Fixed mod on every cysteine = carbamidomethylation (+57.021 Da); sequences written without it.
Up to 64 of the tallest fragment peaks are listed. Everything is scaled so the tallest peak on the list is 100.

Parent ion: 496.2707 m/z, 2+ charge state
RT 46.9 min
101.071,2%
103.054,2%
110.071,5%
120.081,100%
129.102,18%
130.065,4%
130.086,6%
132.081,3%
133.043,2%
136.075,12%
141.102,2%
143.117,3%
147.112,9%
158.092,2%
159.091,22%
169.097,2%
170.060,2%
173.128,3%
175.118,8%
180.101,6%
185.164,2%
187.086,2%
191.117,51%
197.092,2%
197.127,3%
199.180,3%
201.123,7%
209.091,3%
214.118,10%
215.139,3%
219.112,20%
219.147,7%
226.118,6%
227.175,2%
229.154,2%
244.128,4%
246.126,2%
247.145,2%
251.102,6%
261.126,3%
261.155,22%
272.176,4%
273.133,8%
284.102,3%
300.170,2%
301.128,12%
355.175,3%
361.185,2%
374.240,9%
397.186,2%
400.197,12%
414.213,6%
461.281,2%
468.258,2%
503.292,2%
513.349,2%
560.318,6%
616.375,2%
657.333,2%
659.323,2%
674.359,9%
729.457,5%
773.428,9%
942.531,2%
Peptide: AFVNWINK
Confidence: very high
Mods: none; Elemental formula: C48H70N12O11; Theoretical neutral mass: 990.5287 Da; Error: -1.9 ppm; Matched intensity: 72%; Bond coverage: 6 of 7; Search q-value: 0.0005; Measured neutral mass: 990.527 Da; Residues the ladder does not order: A1-F2
Identified fragments: immonium F 120.081 | a(2) 191.117 | immonium W 159.091 | y(2) 261.155 | b(2) 219.112 | y(1)-H2O 129.102 | internal VNW 400.197 | internal NW 301.128 | internal VN 214.118 | y(3) 374.240 | y(1) 147.112 | y(5) 674.359 | y(6) 773.428 | internal NW-CO 273.133 | internal FV-CO 219.147 | y(4) 560.318 | b(4)-H2O 414.213 | y(1)-NH3 130.086 | y(2)-NH3 244.128 | internal FV 247.145 | y(5)-NH3 657.333 | b(3)-H2O 300.170 | internal FVN 361.185

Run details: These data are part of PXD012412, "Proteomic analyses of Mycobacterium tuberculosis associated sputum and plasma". Species in the dataset: Mycobacterium tuberculosis and Homo sapiens. Proteolysis: trypsin. Fragmentation was carried out by HCD, with Q Exactive as the instrument.